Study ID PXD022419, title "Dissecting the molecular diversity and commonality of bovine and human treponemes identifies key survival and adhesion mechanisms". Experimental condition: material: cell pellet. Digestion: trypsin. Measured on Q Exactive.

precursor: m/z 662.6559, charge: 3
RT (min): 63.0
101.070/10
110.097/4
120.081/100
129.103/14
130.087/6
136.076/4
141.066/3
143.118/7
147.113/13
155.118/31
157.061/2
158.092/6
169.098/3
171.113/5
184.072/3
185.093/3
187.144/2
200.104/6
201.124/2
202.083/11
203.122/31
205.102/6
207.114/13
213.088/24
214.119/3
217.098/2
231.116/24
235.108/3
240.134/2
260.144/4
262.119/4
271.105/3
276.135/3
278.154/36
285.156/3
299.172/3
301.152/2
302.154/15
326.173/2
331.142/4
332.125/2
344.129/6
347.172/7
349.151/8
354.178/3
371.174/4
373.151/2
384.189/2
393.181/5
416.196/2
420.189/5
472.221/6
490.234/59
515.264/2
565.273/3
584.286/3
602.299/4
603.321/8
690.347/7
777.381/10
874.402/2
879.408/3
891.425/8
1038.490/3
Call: VMAVNSFAQFNSSLPDMK (confidence 0.99)
Mods: none; Theoretical neutral mass: 1984.9387 Da; Precursor mass error: +3.6 ppm; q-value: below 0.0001; Protein: Xaa-Pro aminopeptidase (HMPREF9195_01675, A0AA87NM14); Measured neutral mass: 1984.946 Da; Order taken from the database: V1-M2, V4-N5, F7-Q9
Annotation:
ion	m/z
Q immonium	101.07
F immonium	120.08
y1-18	129.10
y1-17	130.09
int AV-28	143.12
y1	147.11
int AV	171.11
int NS-18	184.07
int PD-28	185.09
int AQ	200.10
int SL	201.12
int NS	202.08
a2	203.12
int SF-28	207.11
int PD	213.09
int VN	214.12
int SF-18	217.10
b2	231.12
int SF	235.11
y2-18	260.14
int FN	262.12
int QF	276.14
y2	278.15
int AVN	285.16
int VNS	301.15
b3	302.15
int LPD	326.17
int NSF-18	331.14
int PDM	344.13
int FAQ	347.17
int NSF	349.15
y3	393.18
int MAVN	416.20
int NSFA	420.19
y4-18	472.22
y4	490.23
b5	515.26
b6-18	584.29
b6	602.30
y5	603.32
y6	690.35
y7	777.38
y8-17	874.40
y8	891.43
y9	1038.49